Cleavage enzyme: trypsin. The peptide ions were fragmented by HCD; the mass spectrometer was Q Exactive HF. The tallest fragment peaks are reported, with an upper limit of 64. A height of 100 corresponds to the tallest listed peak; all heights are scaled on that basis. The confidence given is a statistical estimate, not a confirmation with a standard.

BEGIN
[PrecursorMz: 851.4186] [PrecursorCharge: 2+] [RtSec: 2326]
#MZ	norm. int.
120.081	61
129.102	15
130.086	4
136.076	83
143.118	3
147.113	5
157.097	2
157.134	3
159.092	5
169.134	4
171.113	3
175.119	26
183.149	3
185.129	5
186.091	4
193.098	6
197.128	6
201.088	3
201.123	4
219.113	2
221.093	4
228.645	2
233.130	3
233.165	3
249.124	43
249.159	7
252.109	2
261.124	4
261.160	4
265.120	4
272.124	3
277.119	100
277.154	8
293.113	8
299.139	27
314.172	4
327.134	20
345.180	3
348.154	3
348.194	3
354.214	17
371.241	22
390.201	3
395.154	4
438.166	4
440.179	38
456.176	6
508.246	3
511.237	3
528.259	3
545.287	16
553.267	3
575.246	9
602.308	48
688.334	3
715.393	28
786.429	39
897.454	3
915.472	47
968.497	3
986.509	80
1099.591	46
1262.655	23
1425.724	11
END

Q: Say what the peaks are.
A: y1 +R = 175.119, y3 +PV = 371.241, y4 +C(+71.04) = 545.287, y5 +G = 602.308, y6 +I = 715.393, y7 +A = 786.429, y8 +E = 915.472, y9 +A = 986.509, y10 +L = 1099.591, y11 +Y = 1262.655, y12 +Y = 1425.724, b2 +FE = 277.119, b3 +Y = 440.179, y3-17 = 354.214, y4-17 = 528.259, y8-18 = 897.454, y9-18 = 968.497, a2 = 249.124, int IG-28 = 143.118, int LA-28 = 157.134, int PV-28 = 169.134, int IG = 171.113, int LA = 185.129, int PV = 197.128, int AE = 201.088, int YL-28 = 249.159, int EY-28 = 265.120, int AEA = 272.124, int YL = 277.154, int EY = 293.113, int YY-28 = 299.139, int LAE = 314.172, int YY = 327.134, int YLA = 348.194, int EYY-18 = 438.166, int EYY = 456.176, immonium F = 120.081, immonium Y = 136.076

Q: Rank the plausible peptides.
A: FEYYLAEAIGC(+71.04)PVR
P(correct): 0.90

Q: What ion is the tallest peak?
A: Assignment for m/z 277.119: b2, i.e. the first 2 residues (FE), charge 1+.